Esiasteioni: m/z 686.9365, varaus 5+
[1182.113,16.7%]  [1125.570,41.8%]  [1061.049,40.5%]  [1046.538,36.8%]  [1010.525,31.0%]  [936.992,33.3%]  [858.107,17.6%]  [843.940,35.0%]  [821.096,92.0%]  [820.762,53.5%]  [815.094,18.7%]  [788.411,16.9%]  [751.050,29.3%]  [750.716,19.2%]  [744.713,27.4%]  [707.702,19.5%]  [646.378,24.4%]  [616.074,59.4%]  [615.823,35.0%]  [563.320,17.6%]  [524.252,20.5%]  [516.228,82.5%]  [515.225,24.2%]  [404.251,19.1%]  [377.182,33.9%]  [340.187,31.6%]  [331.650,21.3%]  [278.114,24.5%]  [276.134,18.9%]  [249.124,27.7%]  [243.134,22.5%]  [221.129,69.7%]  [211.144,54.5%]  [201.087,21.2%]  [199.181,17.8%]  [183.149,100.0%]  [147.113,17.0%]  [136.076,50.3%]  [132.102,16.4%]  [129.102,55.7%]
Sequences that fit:
1. TFQFC[Carbamidomethyl]SAEPLETFSVHDIFKGDLDLEKEK, probability 0.99
PTMs: carbamidomethylation on C5; Monoisotopic mass: 3429.6439 Da; Precursor mass error: +0.7 ppm; Backbone bonds with an ion: 14 of 28; From protein: Modulator of drug activity B (SMUL_1411, A0AA86E2E4); Neutral mass: 3429.646 Da; Order taken from the database: T1-F2, C5-E8, S14-V15, H16-K20, G21-D24, L25-E26, K27-E28
Peak annotations:
[1182.113,16.7%](y(20)²⁺)  [1125.570,41.8%](y(19)²⁺)  [1061.049,40.5%](y(18)²⁺)  [1046.538,36.8%](y(9))  [1010.525,31.0%](y(17)²⁺)  [936.992,33.3%](y(16)²⁺)  [858.107,17.6%](unassigned)  [843.940,35.0%](y(14)²⁺)  [821.096,92.0%](y(21)³⁺ iso1)  [820.762,53.5%](y(21)³⁺)  [815.094,18.7%](unassigned)  [788.411,16.9%](y(20)³⁺)  [751.050,29.3%](y(19)³⁺ iso1)  [750.716,19.2%](y(19)³⁺)  [744.713,27.4%](unassigned)  [707.702,19.5%](y(18)³⁺)  [646.378,24.4%](y(5))  [616.074,59.4%](unassigned)  [615.823,35.0%](unassigned)  [563.320,17.6%](unassigned)  [524.252,20.5%](b(4))  [516.228,82.5%](unassigned)  [515.225,24.2%](unassigned)  [404.251,19.1%](y(3))  [377.182,33.9%](b(3))  [340.187,31.6%](internal EPL)  [331.650,21.3%](unassigned)  [278.114,24.5%](unassigned)  [276.134,18.9%](unassigned)  [249.124,27.7%](b(2))  [243.134,22.5%](unassigned)  [221.129,69.7%](a(2))  [211.144,54.5%](unassigned)  [201.087,21.2%](unassigned)  [199.181,17.8%](unassigned)  [183.149,100.0%](unassigned)  [147.113,17.0%](y(1))  [136.076,50.3%](unassigned)  [132.102,16.4%](unassigned)  [129.102,55.7%](y(1)-H2O)

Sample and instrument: Organisms in this study: Sulfurospirillum multivorans and Sulfurospirillum cavolei NBRC 109482. Digestion protease: trypsin. Acquisition details: instrument Orbitrap Fusion, fragmentation HCD.